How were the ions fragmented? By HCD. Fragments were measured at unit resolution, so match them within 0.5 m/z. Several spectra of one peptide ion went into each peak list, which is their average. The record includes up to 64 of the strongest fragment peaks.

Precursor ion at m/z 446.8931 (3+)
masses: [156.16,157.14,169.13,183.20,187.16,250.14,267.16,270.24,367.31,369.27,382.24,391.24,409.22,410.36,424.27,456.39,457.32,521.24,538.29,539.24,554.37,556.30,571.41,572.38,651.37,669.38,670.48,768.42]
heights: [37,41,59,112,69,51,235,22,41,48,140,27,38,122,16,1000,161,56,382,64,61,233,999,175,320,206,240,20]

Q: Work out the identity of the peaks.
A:
y4	456.39
y5	571.41
y6	670.48
b2	267.16
b3	382.24
b5	556.30
b6	669.38
b7	768.42
y1-H2O	157.14
y2-H2O	270.24
y3-H2O	367.31
y5-NH3	554.37
b5-H2O	538.29
b6-H2O	651.37
y4 iso1	457.32
b5-H2O iso1	539.24
y5 iso1	572.38

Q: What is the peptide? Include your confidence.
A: EHDSSIVDAPIR 0.99

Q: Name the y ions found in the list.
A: y4, y5 and y6.

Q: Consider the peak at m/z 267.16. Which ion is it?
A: m/z 267.16: b2, the first 2 residues (EH), charge 1+.

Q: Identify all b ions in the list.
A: b2, b3, b5, b6 and b7.